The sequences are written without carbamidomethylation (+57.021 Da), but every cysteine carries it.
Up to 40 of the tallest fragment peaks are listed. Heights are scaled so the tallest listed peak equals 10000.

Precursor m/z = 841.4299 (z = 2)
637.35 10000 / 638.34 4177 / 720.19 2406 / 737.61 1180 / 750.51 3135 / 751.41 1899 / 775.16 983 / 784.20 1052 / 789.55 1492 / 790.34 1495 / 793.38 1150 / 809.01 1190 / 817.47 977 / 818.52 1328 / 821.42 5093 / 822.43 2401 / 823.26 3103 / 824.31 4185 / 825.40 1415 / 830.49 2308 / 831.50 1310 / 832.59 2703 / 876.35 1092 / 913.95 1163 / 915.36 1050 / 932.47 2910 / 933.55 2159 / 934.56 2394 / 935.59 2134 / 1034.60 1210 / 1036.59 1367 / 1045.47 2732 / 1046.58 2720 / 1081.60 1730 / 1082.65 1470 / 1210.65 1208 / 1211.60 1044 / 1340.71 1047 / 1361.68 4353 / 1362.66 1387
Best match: DQVEEFLALPVHER, very high
Precursor mass error: -1.1 ppm
Bonds covered: 7 of 13
Species: Ceratopteris richardii
Residues whose order the peaks leave open: Q2-E4, P10-R14
Peaks accounted for: y5 = 637.35 | y6 = 750.51 | y7 = 821.42 | y8 = 934.56 | y9 = 1081.60 | y10 = 1210.65 | y13²⁺ = 784.20 | b8 = 932.47 | b9 = 1045.47 | b8-NH3 = 915.36 | b12-NH3 = 1361.68 | y12²⁺ or a6 = 720.19 | precursor-H2O²⁺ = 832.59 | y5+i = 638.34 | y6+i = 751.41 | y7+i = 822.43 | b8+i = 933.55 | y9+i = 1082.65 | y10+i = 1211.60 | b12-NH3+i = 1362.66

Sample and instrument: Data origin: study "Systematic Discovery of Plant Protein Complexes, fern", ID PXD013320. Species: Ceratopteris richardii. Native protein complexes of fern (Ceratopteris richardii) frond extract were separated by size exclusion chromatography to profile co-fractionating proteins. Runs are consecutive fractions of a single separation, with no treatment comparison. The sample: run type: fraction series; material: frond extract; extract: native extract, size exclusion chromatography. The protein sample was treated with trypsin for digestion. For these measurements the instrument was Orbitrap Fusion. Fragment tolerance: 0.5 m/z.